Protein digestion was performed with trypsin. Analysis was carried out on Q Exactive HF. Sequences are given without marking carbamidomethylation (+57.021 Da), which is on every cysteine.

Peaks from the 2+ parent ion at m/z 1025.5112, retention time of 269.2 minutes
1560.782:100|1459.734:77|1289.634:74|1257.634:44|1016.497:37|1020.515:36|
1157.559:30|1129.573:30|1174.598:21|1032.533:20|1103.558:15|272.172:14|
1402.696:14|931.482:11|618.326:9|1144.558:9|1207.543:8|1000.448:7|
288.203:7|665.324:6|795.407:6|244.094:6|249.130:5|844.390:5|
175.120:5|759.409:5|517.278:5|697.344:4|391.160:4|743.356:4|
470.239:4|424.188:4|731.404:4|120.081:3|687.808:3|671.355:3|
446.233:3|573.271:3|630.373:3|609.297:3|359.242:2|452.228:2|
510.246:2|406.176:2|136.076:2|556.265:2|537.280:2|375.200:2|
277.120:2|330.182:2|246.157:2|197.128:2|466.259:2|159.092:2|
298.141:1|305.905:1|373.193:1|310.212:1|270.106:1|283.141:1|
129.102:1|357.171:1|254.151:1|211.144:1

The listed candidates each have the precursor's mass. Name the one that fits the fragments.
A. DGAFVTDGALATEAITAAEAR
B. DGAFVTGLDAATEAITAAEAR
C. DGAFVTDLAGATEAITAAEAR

The answer is B.

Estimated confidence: secure
Explained peaks: 1560.782: y16, 1459.734: y15, 1289.634: y13, 1016.497: parent-H2O^2, 1157.559: y12-NH3, 1174.598: y12, 1032.533: y10, 1103.558: y11, 1402.696: y14, 931.482: y9, 618.326: y6, 244.094: b3, 175.120: y1, 517.278: y5, 391.160: b4, 731.404: y7, 120.081: Imm-F, 446.233: y4, 573.271: b6-H2O, 375.200: y3, 246.157: y2